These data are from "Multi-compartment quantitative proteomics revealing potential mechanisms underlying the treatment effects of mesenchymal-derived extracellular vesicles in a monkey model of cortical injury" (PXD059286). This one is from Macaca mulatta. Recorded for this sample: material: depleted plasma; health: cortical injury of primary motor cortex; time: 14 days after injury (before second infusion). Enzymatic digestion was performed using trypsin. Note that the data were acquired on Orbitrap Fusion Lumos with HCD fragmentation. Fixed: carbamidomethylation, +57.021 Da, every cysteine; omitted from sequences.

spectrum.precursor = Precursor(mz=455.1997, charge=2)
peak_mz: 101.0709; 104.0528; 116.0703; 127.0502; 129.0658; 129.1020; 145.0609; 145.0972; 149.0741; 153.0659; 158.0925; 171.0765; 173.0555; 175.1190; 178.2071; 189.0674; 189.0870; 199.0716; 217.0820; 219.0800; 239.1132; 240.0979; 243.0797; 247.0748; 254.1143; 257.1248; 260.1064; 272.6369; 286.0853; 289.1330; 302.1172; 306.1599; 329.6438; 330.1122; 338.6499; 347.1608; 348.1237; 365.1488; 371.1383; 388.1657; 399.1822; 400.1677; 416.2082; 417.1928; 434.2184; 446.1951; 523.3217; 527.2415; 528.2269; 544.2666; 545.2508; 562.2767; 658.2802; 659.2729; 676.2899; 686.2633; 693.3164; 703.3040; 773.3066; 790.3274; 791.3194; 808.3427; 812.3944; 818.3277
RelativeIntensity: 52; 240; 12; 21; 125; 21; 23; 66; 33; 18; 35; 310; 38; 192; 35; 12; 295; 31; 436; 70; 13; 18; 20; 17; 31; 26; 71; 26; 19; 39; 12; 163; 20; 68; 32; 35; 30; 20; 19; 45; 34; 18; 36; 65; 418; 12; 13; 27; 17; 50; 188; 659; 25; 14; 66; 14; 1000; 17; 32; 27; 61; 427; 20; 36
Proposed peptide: TDMQQMR (0.99)
PTMs: none
Formula: C34H60N12O13S2
Mass error: +0.5 ppm
Explained intensity: 81%
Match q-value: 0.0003
Precursor neutral mass: 908.385 Da
Specificity: one end was not made by the enzyme
Residues whose order the peaks leave open: none
Peak labels: 101.0709: Q immonium; 104.0528: M immonium; 158.0925: y1-NH3; 175.1190: y1; 189.0870: a2; 199.0716: b2-H2O; 217.0820: b2; 219.0800: DM-CO internal; 247.0748: DM internal; 257.1248: QQ internal; 260.1064: MQ internal; 289.1330: y2-NH3; 306.1599: y2; 330.1122: b3-H2O; 338.6499: y5-NH3++; 347.1608: y5++; 348.1237: b3; 388.1657: MQQ internal; 416.2082: y3-H2O; 417.1928: y3-NH3; 434.2184: y3; 446.1951: precursor-H2O++; 544.2666: y4-H2O; 545.2508: y4-NH3; 562.2767: y4; 676.2899: y5-NH3; 693.3164: y5; 790.3274: y6-H2O; 791.3194: y6-NH3; 808.3427: y6